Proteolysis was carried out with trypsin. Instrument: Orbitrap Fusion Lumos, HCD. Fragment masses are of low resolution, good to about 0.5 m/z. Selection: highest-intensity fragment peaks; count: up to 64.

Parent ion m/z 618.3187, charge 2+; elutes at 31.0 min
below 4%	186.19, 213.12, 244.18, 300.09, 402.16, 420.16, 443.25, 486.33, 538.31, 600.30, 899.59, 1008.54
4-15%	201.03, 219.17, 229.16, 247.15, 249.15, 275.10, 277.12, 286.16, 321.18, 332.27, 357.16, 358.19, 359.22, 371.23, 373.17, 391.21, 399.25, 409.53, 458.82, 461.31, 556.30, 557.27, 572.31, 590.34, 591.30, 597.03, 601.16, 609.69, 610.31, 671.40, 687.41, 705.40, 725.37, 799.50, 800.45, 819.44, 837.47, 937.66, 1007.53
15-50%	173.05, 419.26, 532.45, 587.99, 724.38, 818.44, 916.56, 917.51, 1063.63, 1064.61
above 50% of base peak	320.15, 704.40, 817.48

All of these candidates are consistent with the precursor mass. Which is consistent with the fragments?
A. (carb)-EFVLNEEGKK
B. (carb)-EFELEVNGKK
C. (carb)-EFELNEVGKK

Best fit: A
b and y ions with a match: 14 for A, 8 for B and 8 for C.

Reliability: 90%
Annotated peaks:
  173.05 b(1)
  275.10 y(2)
  320.15 b(2)
  332.27 y(3)
  391.21 a(3)
  419.26 b(3)
  420.16 b(3) M+1
  443.25 y(4)-18
  458.82 y(8)(2+)
  461.31 y(4)
  532.45 b(4) or y(9)(2+)
  572.31 y(5)-18
  590.34 y(5)
  687.41 y(6)-17
  704.40 y(6)
  705.40 y(6) M+1
  799.50 y(7)-18
  800.45 y(7)-17
  817.48 y(7)
  818.44 y(7) M+1
  899.59 y(8)-17
  916.56 y(8)
  917.51 y(8) M+1
  1063.63 y(9)
  1064.61 y(9) M+1